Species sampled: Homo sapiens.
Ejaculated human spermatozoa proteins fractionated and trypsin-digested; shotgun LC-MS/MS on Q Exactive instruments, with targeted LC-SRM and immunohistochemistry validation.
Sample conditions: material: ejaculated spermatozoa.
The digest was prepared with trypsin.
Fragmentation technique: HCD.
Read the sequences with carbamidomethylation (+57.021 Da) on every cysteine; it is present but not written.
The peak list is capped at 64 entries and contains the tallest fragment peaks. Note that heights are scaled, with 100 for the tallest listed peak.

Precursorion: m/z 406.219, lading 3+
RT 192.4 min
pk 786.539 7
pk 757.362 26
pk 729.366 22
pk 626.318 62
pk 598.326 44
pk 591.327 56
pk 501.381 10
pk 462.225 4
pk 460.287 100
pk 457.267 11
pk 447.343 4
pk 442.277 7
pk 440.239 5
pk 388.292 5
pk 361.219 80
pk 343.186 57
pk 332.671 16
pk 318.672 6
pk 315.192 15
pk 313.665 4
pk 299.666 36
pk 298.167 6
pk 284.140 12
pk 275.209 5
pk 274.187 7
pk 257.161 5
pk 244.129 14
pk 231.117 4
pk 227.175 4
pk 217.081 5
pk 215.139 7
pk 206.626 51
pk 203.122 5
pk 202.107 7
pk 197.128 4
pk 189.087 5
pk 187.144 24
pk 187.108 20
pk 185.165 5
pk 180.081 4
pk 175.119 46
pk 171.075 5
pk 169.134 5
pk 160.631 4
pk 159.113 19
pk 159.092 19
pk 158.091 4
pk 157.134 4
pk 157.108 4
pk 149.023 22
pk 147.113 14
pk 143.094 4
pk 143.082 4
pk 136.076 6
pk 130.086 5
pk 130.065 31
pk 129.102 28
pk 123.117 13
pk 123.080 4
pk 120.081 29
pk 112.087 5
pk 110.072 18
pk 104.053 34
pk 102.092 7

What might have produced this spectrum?
RWPWMVSVR
Estimated confidence: secure, 99%

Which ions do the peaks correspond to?
104.05 = immonium M | 112.09 = immonium R-NH3 | 157.11 = y1-H2O | 158.09 = y1-NH3 | 159.09 = immonium W | 159.11 = int. VS-CO | 175.12 = y1 | 187.11 = int. VS | 203.12 = int. MV-CO | 231.12 = int. MV | 257.16 = y2-NH3 | 274.19 = y2 | 284.14 = int. WP | 313.67 = b4++ | 315.19 = a2 | 343.19 = b2 | 361.22 = y3 | 440.24 = b3 | 442.28 = y4-H2O | 460.29 = y4 | 591.33 = y5 | 598.33 = a4 | 626.32 = b4 | 729.37 = a5 | 757.36 = b5